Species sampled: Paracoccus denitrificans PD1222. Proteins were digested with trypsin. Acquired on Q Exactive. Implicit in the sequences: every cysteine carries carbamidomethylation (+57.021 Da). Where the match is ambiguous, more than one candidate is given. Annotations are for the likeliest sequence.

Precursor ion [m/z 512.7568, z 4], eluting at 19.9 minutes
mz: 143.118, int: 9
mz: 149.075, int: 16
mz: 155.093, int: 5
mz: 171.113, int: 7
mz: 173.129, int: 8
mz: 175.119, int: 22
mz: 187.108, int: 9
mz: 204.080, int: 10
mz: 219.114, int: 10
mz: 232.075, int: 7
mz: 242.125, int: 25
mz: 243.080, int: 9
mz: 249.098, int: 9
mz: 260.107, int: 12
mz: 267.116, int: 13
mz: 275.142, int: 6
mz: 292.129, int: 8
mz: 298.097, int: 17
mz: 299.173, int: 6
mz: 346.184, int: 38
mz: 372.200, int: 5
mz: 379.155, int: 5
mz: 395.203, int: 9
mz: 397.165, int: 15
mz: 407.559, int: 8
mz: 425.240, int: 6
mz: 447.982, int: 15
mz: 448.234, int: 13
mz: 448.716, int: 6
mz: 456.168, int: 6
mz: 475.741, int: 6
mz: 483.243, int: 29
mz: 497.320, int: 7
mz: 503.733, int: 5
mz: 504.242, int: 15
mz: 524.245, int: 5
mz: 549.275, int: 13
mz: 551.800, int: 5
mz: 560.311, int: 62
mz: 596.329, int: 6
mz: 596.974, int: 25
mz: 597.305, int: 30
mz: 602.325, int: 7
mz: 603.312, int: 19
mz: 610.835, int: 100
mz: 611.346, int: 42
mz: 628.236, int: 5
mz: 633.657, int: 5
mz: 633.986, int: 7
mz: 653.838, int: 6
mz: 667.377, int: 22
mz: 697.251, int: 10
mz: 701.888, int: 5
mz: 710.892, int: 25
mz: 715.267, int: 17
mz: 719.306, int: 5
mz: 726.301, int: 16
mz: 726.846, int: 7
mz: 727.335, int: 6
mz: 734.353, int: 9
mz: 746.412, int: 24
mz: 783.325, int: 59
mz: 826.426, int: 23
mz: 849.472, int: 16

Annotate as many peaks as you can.
  610.835 y12^2
  560.311 y11^2
  346.184 y3
  597.305 y17^3+i
  483.243 y4
  710.892 y14^2
  242.125 y4^2
  596.974 y17^3
  746.412 y15^2
  826.426 y16^2
  175.119 y1
  667.377 y13^2
  298.097 int HC
  715.267 b6
  849.472 y8
  397.165 b3
  447.982 y17^4
  448.234 y17^4+i
  260.107 b2
  697.251 b6-H2O
  204.080 int CA-CO
  243.080 b2-NH3
  407.559 y12^3
  232.075 int CA
  602.325 y12-NH3^2
  726.846 b14^2
  425.240 y8^2
  456.168 int HCAS
  596.329 y5
  701.888 y14-H2O^2
  628.236 b5
  379.155 b3-H2O
  372.200 int TGGR
  551.800 y11-NH3^2

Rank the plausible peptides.
MQHCASLTGGRPGVLHGNR
P(correct): 0.99